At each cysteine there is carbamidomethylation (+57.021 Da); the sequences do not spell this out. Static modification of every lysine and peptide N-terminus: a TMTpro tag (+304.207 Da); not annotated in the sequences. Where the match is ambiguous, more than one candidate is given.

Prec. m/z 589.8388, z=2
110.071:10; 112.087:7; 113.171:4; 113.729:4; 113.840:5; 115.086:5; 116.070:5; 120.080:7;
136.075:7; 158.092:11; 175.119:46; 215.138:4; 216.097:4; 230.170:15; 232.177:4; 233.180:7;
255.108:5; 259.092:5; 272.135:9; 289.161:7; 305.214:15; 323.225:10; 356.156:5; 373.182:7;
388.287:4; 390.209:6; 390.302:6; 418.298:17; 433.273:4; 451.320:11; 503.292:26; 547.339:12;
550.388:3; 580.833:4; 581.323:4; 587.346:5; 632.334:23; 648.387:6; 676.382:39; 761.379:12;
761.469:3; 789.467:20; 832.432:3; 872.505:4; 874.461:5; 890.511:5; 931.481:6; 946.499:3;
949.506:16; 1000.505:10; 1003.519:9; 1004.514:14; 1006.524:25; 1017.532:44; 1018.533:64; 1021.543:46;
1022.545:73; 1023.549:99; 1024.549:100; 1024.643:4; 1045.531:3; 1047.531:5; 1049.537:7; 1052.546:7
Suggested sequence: LEELTNR (99%)
Formula: C44[13C]7H88N12[15N]2O17
Precursor mass error: +0.3 ppm
Explained intensity: 30%
From protein: Coiled-coil domain-containing protein 6 (CCDC6, Q16204)
Position in protein: 56-62
Fragment matches: y1 175.119 | y2 289.161 | y3 390.209 | y4 503.292 | y5 632.334 | y6 761.379 | b1 418.298 | b2 547.339 | b3 676.382 | b4 789.467 | b5 890.511 | y1-NH3 158.092 | y2-NH3 272.135 | y3-NH3 373.182 | b5-H2O 872.505 | a1 390.302 | a3 648.387 | a4 761.469 | prec-H2O++ 580.833 | prec-NH3++ 581.323 | immonium R-NH3 112.087 | whole tag 305.214

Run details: organism=Homo sapiens. Protein digestion was performed with trypsin. Spectra were recorded on Orbitrap Exploris 480 using HCD fragmentation.